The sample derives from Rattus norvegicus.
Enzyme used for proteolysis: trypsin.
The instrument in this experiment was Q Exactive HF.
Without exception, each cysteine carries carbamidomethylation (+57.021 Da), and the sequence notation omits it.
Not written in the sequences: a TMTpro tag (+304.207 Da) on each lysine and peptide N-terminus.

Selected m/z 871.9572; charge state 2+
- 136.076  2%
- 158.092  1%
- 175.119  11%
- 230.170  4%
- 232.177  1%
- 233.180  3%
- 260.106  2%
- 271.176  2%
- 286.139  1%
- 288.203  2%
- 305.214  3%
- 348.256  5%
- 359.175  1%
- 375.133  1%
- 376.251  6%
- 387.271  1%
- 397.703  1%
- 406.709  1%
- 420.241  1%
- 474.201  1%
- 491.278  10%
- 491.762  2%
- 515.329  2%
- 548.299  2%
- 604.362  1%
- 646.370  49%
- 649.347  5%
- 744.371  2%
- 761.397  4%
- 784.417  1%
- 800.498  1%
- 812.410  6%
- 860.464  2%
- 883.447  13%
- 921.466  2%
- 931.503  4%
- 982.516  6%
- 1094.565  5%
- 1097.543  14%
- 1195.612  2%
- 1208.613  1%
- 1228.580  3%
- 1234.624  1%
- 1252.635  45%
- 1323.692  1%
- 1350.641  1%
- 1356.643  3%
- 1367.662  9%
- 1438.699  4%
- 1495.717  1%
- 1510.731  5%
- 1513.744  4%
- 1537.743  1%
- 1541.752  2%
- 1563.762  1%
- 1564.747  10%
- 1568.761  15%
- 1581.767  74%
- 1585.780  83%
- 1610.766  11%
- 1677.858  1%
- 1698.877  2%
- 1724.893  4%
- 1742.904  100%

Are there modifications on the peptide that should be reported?
No reportable modification.

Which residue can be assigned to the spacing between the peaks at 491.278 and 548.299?
The step is 57.021; glycine (G) has residue mass 57.021 and matches it.

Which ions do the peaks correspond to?
136.076 -> imm(Y) | 158.092 -> y1-17 | 175.119 -> y1 | 271.176 -> y2-17 | 286.139 -> int(AVD) | 288.203 -> y2 | 305.214 -> intact tag | 348.256 -> a1 | 359.175 -> int(MQV) | 375.133 -> int(DMQ) | 376.251 -> b1 | 387.271 -> y3 | 474.201 -> int(VDMQ) | 491.278 -> b2 | 515.329 -> y4 | 548.299 -> b3 | 646.370 -> y5 | 649.347 -> b4 | 744.371 -> y6-17 | 761.397 -> y6 | 784.417 -> a5 | 812.410 -> b5 | 860.464 -> y7 | 883.447 -> b6 | 931.503 -> y8 | 982.516 -> b7 | 1094.565 -> y9 | 1097.543 -> b8 | 1195.612 -> y10 | 1228.580 -> b9 | 1234.624 -> y11-18 | 1252.635 -> y11 | 1350.641 -> y12-17 | 1356.643 -> b10 | 1367.662 -> y12 | 1742.904 -> prec

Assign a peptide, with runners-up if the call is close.
1. ADGTYAVDMQVLR 99%

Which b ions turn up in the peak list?
b1, b2, b3, b4, b5, b6, b7, b8, b9 and b10.

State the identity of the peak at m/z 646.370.
The ion y5 gives the peak at m/z 646.370; it corresponds to the last 5 residues (MQVLR), charge 1+.

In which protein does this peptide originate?
Synapsin-2 (Syn2, Q63537), residues 158 to 170.

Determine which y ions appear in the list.
y1, y2, y3, y4, y5, y6, y7, y8, y9, y10, y11 and y12.